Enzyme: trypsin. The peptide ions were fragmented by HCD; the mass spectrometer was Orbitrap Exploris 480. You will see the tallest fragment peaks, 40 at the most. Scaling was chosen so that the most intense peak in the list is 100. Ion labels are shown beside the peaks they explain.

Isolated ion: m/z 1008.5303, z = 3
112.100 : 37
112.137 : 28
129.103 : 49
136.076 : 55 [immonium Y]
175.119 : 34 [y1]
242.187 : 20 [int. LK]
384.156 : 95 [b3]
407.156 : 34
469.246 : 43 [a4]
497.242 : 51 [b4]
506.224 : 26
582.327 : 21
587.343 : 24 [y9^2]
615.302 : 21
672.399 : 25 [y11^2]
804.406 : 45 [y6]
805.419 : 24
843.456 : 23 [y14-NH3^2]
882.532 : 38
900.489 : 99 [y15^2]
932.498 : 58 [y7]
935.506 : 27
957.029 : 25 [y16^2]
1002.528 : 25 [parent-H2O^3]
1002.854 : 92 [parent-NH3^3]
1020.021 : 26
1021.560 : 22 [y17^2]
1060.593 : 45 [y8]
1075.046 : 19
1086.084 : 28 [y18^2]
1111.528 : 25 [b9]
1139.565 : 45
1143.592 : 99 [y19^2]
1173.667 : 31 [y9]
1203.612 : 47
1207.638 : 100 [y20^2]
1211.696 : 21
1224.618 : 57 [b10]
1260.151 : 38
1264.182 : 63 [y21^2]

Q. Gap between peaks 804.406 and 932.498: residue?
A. Between the peaks lies a gap of 128.092, matching lysine (K), for which the residue mass is 128.095.

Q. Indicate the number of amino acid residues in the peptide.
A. Residue count: 25.

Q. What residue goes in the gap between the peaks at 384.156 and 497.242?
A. Delta = 113.086; match: leucine or isoleucine (L/I) (residue mass 113.084).

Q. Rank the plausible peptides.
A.
  YGYILKDEEIPTEEGIIKKEQVSWR, probability 99%